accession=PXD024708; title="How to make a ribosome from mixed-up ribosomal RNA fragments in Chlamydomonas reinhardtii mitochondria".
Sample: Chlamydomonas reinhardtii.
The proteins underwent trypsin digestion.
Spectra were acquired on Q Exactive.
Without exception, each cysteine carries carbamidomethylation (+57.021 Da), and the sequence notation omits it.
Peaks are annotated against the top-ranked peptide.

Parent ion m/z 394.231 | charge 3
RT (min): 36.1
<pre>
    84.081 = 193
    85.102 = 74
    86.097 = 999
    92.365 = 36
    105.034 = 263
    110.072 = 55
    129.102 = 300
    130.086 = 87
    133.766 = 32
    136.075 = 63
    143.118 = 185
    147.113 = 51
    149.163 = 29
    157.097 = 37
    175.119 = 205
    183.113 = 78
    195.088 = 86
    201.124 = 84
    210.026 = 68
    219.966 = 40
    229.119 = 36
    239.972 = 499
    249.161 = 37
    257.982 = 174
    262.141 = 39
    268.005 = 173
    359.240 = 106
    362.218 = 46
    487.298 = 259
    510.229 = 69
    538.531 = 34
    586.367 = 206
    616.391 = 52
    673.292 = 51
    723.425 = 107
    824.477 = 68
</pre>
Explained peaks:
- y1, 175.119
- y3, 359.240
- y4, 487.298
- y5, 586.367
- y6, 723.425
- y6^2+, 362.218
- y7, 824.477
- b2, 229.119
- a2, 201.124
- imm. K-NH3, 84.081
- imm. L/I, 86.097
- imm. H, 110.072
First choice: LDKTHVQALR
ID confidence: secure
Matched intensity: 48%
Protein match: Small ribosomal subunit protein bS18c (CHLRE_09g388282v5, A0A2K3DDW6)
Position in protein: 299-308
Taxon: Chlamydomonas reinhardtii
Neutral mass: 1179.671 Da
Residues the ladder does not order: L1-D2, A8-L9